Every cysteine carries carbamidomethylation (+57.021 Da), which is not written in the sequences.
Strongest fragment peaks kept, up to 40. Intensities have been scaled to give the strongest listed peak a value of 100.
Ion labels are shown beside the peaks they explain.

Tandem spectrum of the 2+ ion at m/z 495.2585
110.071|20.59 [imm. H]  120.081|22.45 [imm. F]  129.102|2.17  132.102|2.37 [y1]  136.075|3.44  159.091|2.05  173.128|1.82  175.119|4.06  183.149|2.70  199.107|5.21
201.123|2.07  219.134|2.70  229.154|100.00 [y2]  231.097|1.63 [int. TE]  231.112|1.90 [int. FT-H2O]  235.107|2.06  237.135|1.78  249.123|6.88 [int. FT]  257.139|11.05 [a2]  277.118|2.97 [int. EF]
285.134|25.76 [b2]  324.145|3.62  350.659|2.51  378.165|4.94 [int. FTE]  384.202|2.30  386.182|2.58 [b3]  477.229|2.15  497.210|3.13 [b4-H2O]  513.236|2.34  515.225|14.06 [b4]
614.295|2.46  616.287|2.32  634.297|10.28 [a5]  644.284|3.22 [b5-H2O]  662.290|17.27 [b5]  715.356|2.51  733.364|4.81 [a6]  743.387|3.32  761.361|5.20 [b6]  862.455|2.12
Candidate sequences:
- HFTEFVPL, probability 0.99
Formula: C49H68N10O12
Monoisotopic mass: 988.5018 Da
Explained intensity: 82%
Cleavages seen: 6 of 7
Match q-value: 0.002
Protein: V-type proton ATPase catalytic subunit A (ATP6V1A, P31404)
Protein's organism: Bos taurus
Order taken from the database: H1-F2

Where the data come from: The sample comes from Bos taurus. Conditions of this sample: material: rod outer segment membranes. Digested with trypsin. Acquired on Orbitrap Exploris 480 with HCD.